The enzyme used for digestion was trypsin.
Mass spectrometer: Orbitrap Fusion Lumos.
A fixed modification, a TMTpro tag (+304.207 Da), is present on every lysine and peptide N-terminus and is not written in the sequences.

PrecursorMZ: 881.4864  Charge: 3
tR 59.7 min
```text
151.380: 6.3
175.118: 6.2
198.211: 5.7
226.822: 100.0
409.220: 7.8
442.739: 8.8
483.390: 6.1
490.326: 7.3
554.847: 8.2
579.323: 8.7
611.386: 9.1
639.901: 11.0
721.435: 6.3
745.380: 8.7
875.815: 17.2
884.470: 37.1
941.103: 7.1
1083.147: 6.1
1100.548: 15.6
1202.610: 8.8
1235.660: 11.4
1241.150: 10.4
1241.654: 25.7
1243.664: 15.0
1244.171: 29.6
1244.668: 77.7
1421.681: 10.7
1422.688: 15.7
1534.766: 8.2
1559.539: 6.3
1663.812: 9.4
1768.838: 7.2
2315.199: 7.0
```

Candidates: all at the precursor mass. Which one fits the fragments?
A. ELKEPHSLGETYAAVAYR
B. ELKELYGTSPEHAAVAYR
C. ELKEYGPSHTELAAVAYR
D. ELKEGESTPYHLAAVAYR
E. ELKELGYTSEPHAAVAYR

Choice E (ELKELGYTSEPHAAVAYR). Tally of matched b and y ions: 8 for A, 11 for B, 7 for C, 7 for D and 14 for E.

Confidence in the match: high
Fragment ions:
175.12 → y1
409.22 → y3
442.74 → y8(2+)
490.33 → b3(2+)
554.85 → b4(2+)
579.32 → y5
611.39 → b5(2+)
639.90 → b6(2+)
721.44 → b7(2+)
875.82 → prec-17(3+)
884.47 → y8
1100.55 → y10
1421.68 → y13
1422.69 → y13+i
1534.77 → y14
1663.81 → y15